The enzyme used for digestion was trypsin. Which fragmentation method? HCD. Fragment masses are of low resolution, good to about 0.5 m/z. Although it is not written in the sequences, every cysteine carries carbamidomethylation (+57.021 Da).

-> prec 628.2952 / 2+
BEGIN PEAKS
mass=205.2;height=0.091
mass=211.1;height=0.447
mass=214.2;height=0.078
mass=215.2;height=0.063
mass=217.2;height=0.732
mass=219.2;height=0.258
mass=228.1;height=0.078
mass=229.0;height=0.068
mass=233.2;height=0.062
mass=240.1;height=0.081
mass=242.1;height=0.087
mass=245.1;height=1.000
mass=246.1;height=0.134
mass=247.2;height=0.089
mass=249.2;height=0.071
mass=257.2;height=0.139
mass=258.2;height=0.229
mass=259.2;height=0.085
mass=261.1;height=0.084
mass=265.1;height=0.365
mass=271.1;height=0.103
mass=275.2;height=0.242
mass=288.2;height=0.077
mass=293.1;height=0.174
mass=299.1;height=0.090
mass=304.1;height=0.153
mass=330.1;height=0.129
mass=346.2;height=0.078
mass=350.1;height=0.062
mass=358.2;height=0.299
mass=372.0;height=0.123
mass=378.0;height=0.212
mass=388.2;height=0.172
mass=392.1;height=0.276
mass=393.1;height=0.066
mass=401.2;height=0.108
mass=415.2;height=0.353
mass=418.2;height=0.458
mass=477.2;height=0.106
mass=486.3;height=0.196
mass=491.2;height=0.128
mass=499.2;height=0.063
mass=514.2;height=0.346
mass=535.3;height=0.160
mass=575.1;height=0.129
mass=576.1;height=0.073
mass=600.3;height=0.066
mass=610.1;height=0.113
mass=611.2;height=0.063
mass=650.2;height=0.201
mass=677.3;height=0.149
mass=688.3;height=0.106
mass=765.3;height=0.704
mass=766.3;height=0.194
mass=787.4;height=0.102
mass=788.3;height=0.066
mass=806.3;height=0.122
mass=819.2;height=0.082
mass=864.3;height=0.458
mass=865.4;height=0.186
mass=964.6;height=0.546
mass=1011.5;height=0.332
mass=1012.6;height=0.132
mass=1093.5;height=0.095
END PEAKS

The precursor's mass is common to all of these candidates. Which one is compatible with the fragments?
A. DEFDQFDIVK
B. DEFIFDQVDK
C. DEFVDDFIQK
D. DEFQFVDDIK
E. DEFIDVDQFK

C
b and y ions matched: 5 for A, 4 for B, 10 for C, 5 for D and 4 for E.

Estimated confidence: 0.99
Labelled peaks: 217.2 a2, 228.1 b2-NH3, 245.1 b2, 257.2 y2-H2O, 258.2 y2-NH3, 275.2 y2, 388.2 y3, 392.1 b3, 393.1 b3 iso1, 491.2 b4, 535.3 y4, 650.2 y5, 765.3 y6, 766.3 y6 iso1, 864.3 y7, 865.4 y7 iso1, 1011.5 y8, 1012.6 y8 iso1